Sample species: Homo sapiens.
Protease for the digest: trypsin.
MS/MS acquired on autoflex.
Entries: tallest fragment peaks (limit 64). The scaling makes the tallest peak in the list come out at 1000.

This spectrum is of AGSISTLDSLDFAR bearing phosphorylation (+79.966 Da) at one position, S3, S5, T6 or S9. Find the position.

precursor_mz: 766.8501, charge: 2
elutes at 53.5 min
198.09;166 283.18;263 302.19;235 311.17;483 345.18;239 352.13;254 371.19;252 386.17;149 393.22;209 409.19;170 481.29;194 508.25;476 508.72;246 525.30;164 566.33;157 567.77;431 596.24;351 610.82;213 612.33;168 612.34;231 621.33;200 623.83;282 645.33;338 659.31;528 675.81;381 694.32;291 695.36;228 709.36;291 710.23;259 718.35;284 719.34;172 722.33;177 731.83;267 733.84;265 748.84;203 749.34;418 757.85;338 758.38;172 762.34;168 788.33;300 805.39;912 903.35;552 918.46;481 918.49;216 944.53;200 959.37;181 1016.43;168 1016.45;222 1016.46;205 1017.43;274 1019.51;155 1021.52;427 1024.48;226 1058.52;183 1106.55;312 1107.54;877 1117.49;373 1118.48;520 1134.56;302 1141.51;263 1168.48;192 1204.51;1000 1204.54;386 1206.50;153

The observation of y8++ at 508.72, y6 at 788.33 and y7 at 903.35 is consistent with S9 and inconsistent with T6. Ion evidence (y6 at 788.33, y7 at 903.35 and y9 at 1117.49) fits S9, not S5. Take y11++ at 659.31, y7 at 903.35 and y10 at 1204.51: this evidence fits S9 and not S3. Result: site S9, AGSISTLDS(ph)LDFAR.

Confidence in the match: 0.99
Interpreted peaks: 1204.51 y10, 805.39 y7-H3PO4, 903.35 y7, 659.31 y11++, 311.17 b4-H2O, 918.46 y8-H3PO4, 508.25 y4, 1117.49 y9, 757.85 parent-H2O++, 1106.55 y10-H3PO4, 788.33 y6, 694.32 y12-NH3++, 508.72 y8++, 345.18 int(GSIS), 612.34 b7-H2O, 1016.45 y8, 393.22 y3, 621.33 y5, 722.33 y13-H2O++, 198.09 b3-H2O, 1019.51 y9-H3PO4